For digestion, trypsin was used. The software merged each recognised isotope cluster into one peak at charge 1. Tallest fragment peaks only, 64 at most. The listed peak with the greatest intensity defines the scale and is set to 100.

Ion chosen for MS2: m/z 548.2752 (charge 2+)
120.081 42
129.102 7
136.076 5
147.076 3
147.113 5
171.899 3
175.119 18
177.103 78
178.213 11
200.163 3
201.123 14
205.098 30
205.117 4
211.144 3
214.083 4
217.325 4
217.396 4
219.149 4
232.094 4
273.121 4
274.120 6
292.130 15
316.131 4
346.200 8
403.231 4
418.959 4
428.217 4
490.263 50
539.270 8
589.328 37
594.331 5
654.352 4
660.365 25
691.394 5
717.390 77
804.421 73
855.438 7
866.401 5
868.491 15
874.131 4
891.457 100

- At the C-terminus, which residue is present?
  R = arginine.

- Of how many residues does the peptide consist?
  Its length is 11 residues.

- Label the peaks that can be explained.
  175.119 is y1; 403.231 is y3; 490.263 is y4; 589.328 is y5; 660.365 is y6; 717.390 is y7; 804.421 is y8; 891.457 is y9; 205.098 is b2; 292.130 is b3; 273.121 is y2-NH3; 274.120 is b3-H2O; 177.103 is a2; 539.270 is precursor-H2O²⁺; 201.123 is int(SL); 214.083 is int(SSG-H2O); 232.094 is int(SSG); 120.081 is imm. F

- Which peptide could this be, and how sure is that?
  GFSSGAVSLDR
Confidence in the match: 0.99
Could also be: nothing close